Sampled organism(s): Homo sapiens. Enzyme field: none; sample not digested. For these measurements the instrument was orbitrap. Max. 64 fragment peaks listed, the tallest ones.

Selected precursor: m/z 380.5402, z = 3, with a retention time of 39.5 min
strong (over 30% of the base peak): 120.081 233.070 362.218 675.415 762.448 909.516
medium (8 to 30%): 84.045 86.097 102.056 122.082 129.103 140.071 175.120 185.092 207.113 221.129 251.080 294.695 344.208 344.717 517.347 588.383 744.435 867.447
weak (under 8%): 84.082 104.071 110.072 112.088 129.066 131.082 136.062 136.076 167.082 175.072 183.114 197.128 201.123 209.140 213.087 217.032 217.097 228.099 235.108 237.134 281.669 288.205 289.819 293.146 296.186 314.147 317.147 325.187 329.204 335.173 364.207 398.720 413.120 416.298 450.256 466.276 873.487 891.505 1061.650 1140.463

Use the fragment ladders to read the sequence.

The precursor, m/z 380.5402 with charge state 3+, has neutral mass 1138.599 Da.

y fragments, read from the C-terminus, starting with one water and one proton (19.018):
y2 288.205: +269.187 = perhaps L/I + R (order unknown)
y3 416.298: +128.093 = K
y4 517.347: +101.049 = T
y5 588.383: +71.036 = A
y6 675.415: +87.032 = S
y7 762.448: +87.033 = S
y8 909.516: +147.068 = F
From: last y ion; to: whole peptide (MH+); difference: 230.09 = perhaps E + T, or M + V (order unknown)

So far the sequence reads [230.09 Da]FSSATK[269.187 Da], with masses in place of the unread parts.

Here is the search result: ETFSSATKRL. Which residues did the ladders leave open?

230.09 Da is ET, whose residues add up to 230.090.
269.187 Da is RL, whose residues add up to 269.185.
Total: 1138.598 Da calculated, 1138.599 Da from the precursor.

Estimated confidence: 0.99
Ion assignments: 288.21 -> y2 +RL; 416.30 -> y3 +K; 517.35 -> y4 +T; 588.38 -> y5 +A; 294.70 -> y5++; 675.42 -> y6 +S; 762.45 -> y7 +S; 909.52 -> y8 +F; 329.20 -> y6-H2O++; 744.44 -> y7-H2O; 891.51 -> y8-H2O; 213.09 -> b2-H2O; 102.06 -> a1; 175.07 -> int SS; 207.11 -> int FS-CO; 217.10 -> int FS-H2O; 235.11 -> int FS; 84.05 -> imm E-H2O; 84.08 -> imm K-NH3; 86.10 -> imm L/I; 112.09 -> imm R-NH3; 120.08 -> imm F